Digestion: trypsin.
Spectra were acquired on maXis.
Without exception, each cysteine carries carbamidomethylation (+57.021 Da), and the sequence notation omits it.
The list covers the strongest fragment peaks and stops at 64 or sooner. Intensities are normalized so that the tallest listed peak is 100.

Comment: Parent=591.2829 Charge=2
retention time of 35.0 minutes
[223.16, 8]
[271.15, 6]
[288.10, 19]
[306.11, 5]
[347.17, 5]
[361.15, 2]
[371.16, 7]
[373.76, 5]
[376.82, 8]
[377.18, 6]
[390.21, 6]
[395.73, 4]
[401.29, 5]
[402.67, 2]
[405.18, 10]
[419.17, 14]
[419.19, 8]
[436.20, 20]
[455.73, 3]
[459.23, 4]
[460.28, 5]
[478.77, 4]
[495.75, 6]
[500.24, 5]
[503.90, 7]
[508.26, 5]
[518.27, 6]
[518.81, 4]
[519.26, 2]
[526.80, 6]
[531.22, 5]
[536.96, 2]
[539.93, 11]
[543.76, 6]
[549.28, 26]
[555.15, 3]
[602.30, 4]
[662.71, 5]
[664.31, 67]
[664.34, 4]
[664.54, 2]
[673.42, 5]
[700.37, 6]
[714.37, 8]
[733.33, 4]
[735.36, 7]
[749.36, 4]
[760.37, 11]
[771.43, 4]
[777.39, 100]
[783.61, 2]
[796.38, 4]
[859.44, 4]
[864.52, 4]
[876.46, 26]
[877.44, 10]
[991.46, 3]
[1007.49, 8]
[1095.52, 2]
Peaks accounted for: y3 +CTR 436.20 | y4 +I 549.28 | y5 +D 664.31 | y6 +L 777.39 | y7 +V 876.46 | y8 +M 1007.49 | b3 +SSM 306.11 | b4 +V 405.18 | b5 +L 518.27 | y3-NH3 419.17 | y6-NH3 760.37 | y7-NH3 859.44 | y8-NH3++ 495.75 | b3-H2O 288.10 | a4 377.18
Call: SSMVLDICTR, firm
Modified residues: only the fixed ones
Chemical formula: C47H84N14O17S2
Theoretical neutral mass: 1180.5580 Da
Cleavages seen: 6 of 9
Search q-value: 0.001
Measured neutral mass: 1180.551 Da
Order not shown by the fragments: C8-R10